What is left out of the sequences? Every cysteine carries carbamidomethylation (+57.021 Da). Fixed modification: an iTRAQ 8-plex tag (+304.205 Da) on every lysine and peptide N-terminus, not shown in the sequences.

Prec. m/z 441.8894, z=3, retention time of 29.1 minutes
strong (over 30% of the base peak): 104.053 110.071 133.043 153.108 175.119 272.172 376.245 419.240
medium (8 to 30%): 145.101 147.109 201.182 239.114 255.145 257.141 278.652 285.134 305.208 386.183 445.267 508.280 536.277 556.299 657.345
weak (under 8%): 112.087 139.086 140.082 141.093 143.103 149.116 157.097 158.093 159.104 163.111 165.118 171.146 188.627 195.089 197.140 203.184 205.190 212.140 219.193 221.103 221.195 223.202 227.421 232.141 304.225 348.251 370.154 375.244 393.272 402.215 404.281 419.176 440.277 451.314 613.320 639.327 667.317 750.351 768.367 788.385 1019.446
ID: ACMTHFPR
Probability: 99%
Mods: only the fixed ones | Elemental formula: C50[13C]7H90N17[15N]O14S2 | Monoisotopic mass: 1322.6531 Da | Precursor mass error: -5.0 ppm | Matched intensity: 68% | Backbone bonds with an ion: 7 of 7 | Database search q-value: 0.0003
Peaks accounted for:
104.053  imm. M
110.071  imm. H
112.087  imm. R-17
133.043  imm. C(cam)
158.093  y1-17
175.119  y1
221.103  int TH-18
239.114  int TH
255.145  y2-17
257.141  int HF-28
272.172  y2
278.652  y4^2+
285.134  int HF
348.251  a1
370.154  int MTH
376.245  b1
386.183  y6-17^2+
402.215  y3-17
419.240  y3
508.280  a2
536.277  b2
556.299  y4
639.327  a3
657.345  y5
667.317  b3
750.351  b4-18
768.367  b4
788.385  y6

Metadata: Sampled organism(s): Capra hircus. Sample conditions: strain: Anhui white goat; material: ovary; itraq mix: prepubertal and pubertal ovaries. Enzymatic digestion was performed using trypsin. Measurements were performed with Q Exactive HF as the instrument.